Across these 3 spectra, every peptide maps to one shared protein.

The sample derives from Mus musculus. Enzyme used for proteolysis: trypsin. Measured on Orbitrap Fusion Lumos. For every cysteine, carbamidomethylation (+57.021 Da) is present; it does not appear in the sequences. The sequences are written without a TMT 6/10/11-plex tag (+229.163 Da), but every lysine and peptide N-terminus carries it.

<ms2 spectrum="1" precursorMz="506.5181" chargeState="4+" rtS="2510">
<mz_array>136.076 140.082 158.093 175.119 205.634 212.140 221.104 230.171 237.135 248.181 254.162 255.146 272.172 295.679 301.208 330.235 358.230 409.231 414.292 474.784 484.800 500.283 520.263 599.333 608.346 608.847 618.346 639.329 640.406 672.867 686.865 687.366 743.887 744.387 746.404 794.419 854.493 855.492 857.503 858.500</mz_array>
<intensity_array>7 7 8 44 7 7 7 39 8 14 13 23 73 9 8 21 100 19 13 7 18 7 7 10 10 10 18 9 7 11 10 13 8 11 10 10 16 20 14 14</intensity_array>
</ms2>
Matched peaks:
- b1+, 358.230
- y2+, 272.172
- y1+, 175.119
- whole tag, 230.171
- y2-NH3+, 255.146
- a1+, 330.235
- y3+, 409.231
- b3+, 618.346
- y2-H2O+, 254.162
- b9++ iso1, 687.366
- b10++ iso1, 744.387
- b9++, 686.865
- b4+, 746.404
- y10++, 639.329
- y1-NH3+, 158.093
- b10++, 743.887
- Y immonium, 136.076
- b6++, 500.283
- y4-NH3+, 520.263
Suggested sequence: QPYQPRPFENQHPR, almost certain, 99%

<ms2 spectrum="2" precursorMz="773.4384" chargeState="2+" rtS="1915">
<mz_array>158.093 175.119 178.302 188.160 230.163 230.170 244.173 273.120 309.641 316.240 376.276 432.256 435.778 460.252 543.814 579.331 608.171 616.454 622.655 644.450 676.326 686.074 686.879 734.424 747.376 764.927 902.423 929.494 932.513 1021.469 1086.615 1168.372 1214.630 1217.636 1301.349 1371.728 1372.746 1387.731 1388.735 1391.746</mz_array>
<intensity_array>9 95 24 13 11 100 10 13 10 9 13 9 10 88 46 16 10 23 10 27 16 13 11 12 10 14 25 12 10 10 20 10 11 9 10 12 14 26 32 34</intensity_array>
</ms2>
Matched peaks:
- whole tag, 230.170
- y1+, 175.119
- y4+, 460.252
- b6++, 543.814
- b2+, 644.450
- y8+, 902.423
- a2+, 616.454
- b6+, 1086.615
- y6+, 676.326
- b7++, 579.331
- prec-NH3++, 764.927
- y2-NH3+, 273.120
- y1-NH3+, 158.093
Suggested sequence: GKPETDAVDR, almost certain, 98%

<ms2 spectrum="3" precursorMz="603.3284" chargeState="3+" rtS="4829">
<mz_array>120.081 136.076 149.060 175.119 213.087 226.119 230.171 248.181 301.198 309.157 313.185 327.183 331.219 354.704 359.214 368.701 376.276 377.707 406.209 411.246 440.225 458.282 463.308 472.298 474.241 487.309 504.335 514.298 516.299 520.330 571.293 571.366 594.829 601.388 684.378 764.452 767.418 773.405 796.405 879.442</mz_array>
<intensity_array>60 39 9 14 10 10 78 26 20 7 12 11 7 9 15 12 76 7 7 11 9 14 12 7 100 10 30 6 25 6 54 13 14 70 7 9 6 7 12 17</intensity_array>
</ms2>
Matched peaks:
- b2+, 474.241
- whole tag, 230.171
- y1+, 376.276
- y3+, 601.388
- F immonium, 120.081
- b3+, 571.293
- Y immonium, 136.076
- y2+, 504.335
- y3++, 301.198
- b6-H2O+, 879.442
- b1+, 359.214
- b5+, 796.405
- int(DP), 213.087
- y2-NH3+, 487.309
- int(PQ), 226.119
- y4+, 764.452
- a1+, 331.219
Suggested sequence: EDPPQTFYPQK, almost certain, 99%

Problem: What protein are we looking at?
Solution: Tight junction protein 1 (Tjp1, P39447).